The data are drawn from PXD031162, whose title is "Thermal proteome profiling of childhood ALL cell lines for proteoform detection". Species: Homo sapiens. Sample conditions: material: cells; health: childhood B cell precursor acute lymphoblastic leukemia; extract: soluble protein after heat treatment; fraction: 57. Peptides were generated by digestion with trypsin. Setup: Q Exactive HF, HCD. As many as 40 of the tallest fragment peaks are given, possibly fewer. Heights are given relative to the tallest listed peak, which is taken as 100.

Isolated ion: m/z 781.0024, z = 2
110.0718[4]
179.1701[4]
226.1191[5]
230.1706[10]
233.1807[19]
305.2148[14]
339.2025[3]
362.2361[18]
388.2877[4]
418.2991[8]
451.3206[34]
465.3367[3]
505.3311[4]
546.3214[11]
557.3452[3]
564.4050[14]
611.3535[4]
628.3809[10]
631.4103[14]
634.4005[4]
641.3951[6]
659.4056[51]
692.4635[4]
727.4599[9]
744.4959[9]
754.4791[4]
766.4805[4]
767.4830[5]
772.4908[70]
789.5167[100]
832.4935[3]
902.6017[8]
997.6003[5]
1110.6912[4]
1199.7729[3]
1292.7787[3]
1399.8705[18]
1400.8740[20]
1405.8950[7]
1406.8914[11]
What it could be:
1) [+304.2071]-GPSLIPQIK[+304.2071] [0.99]
Monoisotopic mass: 1559.9896 Da | Matched intensity: 71% | Bonds covered: 7 of 8 | Neutral mass: 1559.990 Da | Order not fixed by the main ion series: P2-S3
Matched peaks:
110.0718[4] (unknown)
179.1701[4] (unknown)
226.1191[5] (internal PQ)
230.1706[10] (unknown)
233.1807[19] (unknown)
305.2148[14] (tag ion)
339.2025[3] (internal IPQ)
362.2361[18] (b1)
388.2877[4] (unknown)
418.2991[8] (unknown)
451.3206[34] (y1)
465.3367[3] (unknown)
505.3311[4] (unknown)
546.3214[11] (b3)
557.3452[3] (unknown)
564.4050[14] (y2)
611.3535[4] (unknown)
628.3809[10] (unknown)
631.4103[14] (a4)
634.4005[4] (unknown)
641.3951[6] (b4-18)
659.4056[51] (b4)
692.4635[4] (y3)
727.4599[9] (unknown)
744.4959[9] (a5)
754.4791[4] (b5-18)
766.4805[4] (unknown)
767.4830[5] (unknown)
772.4908[70] (b5)
789.5167[100] (y4)
832.4935[3] (unknown)
902.6017[8] (y5)
997.6003[5] (b7)
1110.6912[4] (b8)
1199.7729[3] (y8)
1292.7787[3] (unknown)
1399.8705[18] (unknown)
1400.8740[20] (unknown)
1405.8950[7] (unknown)
1406.8914[11] (unknown)